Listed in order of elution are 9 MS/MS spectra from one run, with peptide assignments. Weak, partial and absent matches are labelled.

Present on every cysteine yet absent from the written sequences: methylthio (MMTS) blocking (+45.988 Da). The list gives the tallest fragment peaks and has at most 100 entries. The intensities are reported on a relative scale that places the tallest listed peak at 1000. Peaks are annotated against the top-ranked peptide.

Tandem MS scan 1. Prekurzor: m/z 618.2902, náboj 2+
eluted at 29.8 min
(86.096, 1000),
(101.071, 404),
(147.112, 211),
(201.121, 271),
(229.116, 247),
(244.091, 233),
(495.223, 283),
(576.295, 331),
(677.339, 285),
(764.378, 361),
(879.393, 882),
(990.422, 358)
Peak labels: imm L/I 86.096, imm Q 101.071, y1 147.112, a2 201.121, b2 229.116, DQ internal 244.091, y9-H2O 2+ 495.223, y5 576.295, y6 677.339, y7 764.378, y8 879.393, y9-NH3 990.422
Possible peptides:
  LDQDSTSENVK [0.99]
Cleavages seen: 6 of 10

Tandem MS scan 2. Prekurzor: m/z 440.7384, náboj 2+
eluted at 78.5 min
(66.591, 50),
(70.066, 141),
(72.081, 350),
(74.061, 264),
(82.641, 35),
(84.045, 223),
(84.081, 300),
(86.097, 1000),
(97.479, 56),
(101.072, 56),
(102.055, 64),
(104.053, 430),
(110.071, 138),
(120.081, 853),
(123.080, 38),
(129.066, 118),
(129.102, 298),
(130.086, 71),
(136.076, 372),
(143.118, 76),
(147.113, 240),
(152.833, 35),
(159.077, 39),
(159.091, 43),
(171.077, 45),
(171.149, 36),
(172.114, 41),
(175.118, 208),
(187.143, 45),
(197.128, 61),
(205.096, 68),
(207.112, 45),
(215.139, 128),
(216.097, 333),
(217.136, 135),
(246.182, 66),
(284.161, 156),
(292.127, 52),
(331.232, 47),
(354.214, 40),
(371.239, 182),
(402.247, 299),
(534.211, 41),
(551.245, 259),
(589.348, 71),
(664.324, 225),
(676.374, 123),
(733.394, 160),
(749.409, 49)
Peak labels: imm P 70.066, imm V 72.081, imm F 120.081, y1 175.118, b2 205.096, b3 292.127, y3-NH3 354.214, y3 371.239, y5 589.348, y6 676.374, y7 733.394
Possible peptides:
  FGSFAPVR [0.99]
Cleavages seen: 5 of 7

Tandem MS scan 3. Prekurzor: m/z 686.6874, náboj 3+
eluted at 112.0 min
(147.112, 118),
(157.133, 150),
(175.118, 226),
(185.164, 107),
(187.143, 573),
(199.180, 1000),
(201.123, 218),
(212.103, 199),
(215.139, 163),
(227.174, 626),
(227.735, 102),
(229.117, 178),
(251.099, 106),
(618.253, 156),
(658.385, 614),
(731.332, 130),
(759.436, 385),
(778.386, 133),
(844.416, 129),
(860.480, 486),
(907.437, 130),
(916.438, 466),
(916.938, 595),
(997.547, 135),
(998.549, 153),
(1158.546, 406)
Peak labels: y1 175.118, TI-CO internal 187.143, a2 199.180, LD-CO internal 201.123, TI internal 215.139, b2 227.174, LD internal 229.117, y6 658.385, y7 759.436, y14 2+ 778.386, y8 860.480, y16-H2O 2+ 907.437, y16 2+ 916.438, y16 2+ iso1 916.938, y9 997.547, y9 iso1 998.549
Possible peptides:
  ILFETDNLDHTTPATITR [0.90]
Cleavages seen: 7 of 17

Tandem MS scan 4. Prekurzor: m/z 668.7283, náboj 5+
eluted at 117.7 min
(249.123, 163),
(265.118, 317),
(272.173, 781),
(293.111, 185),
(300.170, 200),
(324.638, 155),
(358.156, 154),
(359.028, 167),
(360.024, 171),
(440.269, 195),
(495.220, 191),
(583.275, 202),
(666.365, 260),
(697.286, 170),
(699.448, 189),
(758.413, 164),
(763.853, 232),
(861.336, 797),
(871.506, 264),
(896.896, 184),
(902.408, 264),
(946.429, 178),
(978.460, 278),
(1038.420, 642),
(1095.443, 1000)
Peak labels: y3 440.269, y5 666.365, y12-H2O 2+ 763.853, b9 871.506, y14 2+ 896.896, y15 2+ 946.429
Possible peptides:
  VLKPGGTFAVYEWVM[Oxidation]TDKYDENNPEHRK [0.60]

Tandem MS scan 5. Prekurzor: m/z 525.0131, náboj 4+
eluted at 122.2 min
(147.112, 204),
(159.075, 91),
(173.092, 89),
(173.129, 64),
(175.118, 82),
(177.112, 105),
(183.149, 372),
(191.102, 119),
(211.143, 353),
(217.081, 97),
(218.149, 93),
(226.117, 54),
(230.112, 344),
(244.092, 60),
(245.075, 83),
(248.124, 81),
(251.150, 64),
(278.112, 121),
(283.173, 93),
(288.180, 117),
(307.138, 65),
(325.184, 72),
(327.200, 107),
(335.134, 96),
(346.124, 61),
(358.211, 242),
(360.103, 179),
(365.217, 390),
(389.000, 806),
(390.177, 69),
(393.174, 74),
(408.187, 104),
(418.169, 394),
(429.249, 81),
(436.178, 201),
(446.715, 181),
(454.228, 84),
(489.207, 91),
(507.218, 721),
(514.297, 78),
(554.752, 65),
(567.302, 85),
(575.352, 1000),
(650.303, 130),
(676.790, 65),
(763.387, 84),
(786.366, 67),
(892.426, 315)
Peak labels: y1 147.112, y2 218.149, b2 251.150, y5 2+ 288.180, ETD internal 346.124, PIF internal 358.211, DED internal 360.103, y3 365.217, PIFA internal 429.249, b7 2+ 446.715, b9 2+ 554.752, y5 575.352, b5 650.303, b11 2+ 676.790, b6 763.387, b7 892.426
Possible peptides:
  LHHFDLETDEDAVPIFAK [0.99]
Cleavages seen: 10 of 17

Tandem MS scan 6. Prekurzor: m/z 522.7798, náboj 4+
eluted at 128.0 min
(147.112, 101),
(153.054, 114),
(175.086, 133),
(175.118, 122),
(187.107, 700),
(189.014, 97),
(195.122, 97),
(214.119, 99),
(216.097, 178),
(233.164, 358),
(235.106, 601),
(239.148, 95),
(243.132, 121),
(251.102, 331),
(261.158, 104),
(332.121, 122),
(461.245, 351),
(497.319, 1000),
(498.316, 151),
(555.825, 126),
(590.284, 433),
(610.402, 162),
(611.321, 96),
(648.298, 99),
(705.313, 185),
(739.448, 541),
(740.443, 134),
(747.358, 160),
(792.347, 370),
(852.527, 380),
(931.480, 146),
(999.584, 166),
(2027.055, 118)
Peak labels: y1 147.112, a2 187.107, y4 497.319, y5 610.402, y6 739.448, y7 852.527
Possible peptides:
  DVDKSESLSQFLEIPRPK [0.90]
Cleavages seen: 5 of 17

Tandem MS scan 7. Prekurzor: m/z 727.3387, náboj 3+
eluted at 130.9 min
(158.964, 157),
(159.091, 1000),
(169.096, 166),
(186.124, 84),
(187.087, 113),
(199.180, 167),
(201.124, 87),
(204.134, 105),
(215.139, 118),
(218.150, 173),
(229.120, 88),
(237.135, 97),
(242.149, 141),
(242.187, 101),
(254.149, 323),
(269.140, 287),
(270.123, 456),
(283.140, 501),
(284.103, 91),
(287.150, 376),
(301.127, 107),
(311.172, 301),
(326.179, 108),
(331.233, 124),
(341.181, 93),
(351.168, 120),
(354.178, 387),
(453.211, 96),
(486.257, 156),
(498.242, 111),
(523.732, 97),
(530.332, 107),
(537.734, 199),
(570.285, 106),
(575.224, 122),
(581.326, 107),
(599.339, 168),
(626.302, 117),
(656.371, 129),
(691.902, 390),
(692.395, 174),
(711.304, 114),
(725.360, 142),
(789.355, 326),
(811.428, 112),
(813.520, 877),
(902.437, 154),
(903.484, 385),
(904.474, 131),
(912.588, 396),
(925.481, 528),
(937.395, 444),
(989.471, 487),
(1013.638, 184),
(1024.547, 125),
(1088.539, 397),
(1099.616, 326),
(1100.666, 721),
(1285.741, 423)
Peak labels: imm W 159.091, y2-H2O 186.124, y2 204.134, a2 287.150, y3 351.168, y4 498.242, b8-H2O 2+ 537.734, y5 626.302, b5-H2O 711.304, y6-CH4SO 725.360, y6 789.355, y7 902.437, b7-H2O 937.395, y8 989.471, y9-CH4SO 1024.547, y9 1088.539
Possible peptides:
  QWWNNPEHVSLYQFM[Oxidation]GK [0.99]
Cleavages seen: 8 of 16

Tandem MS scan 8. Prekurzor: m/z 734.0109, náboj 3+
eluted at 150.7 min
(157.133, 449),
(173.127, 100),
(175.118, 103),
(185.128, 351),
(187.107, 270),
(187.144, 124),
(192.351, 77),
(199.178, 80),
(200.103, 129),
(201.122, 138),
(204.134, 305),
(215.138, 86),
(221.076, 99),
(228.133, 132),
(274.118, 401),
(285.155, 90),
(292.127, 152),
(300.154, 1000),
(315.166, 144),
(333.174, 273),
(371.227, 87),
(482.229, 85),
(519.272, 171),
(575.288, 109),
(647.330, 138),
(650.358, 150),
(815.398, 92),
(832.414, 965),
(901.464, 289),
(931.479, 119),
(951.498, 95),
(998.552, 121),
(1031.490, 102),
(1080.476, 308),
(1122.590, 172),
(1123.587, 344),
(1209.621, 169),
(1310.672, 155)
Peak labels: IA-CO internal 157.133, IA internal 185.128, y2-NH3 187.107, AQ internal 200.103, y2 204.134, IN internal 228.133, b3-H2O 274.118, VGQ internal 285.155, b3 292.127, y3-H2O 315.166, y3 333.174, y5 519.272, y6 647.330, y8 832.414, y9 931.479, b10-H2O 1031.490, y10 1080.476
Possible peptides:
  GSFINIAQMSACVGQQSVEGK [0.90]
Cleavages seen: 8 of 20

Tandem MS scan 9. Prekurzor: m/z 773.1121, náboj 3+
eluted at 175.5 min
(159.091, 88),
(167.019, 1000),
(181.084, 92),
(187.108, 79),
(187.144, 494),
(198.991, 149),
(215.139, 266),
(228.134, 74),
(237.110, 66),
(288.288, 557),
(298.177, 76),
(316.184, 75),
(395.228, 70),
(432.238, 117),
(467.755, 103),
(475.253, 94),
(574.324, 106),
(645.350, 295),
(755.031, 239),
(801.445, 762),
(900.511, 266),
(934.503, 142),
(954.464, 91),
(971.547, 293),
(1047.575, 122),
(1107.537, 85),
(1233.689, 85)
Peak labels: b2 187.108, AVG internal 228.134, SPL internal 298.177, PLTY internal 475.253, y5 574.324, y6 645.350, y8 801.445, y9 900.511, y10 971.547, b11 1233.689
Possible peptides:
  VSPLTYFIQALLAVGVANVDVK [0.90]
Cleavages seen: 7 of 21

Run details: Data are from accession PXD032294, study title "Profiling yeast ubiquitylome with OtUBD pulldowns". The biological source of the sample is Saccharomyces cerevisiae. Sample details: material: whole cell lysate, affinity pulldown eluate; medium: YPD; time: mid-exponential phase. The digest was prepared with trypsin. The mass spectrometer used for acquisition was Q Exactive.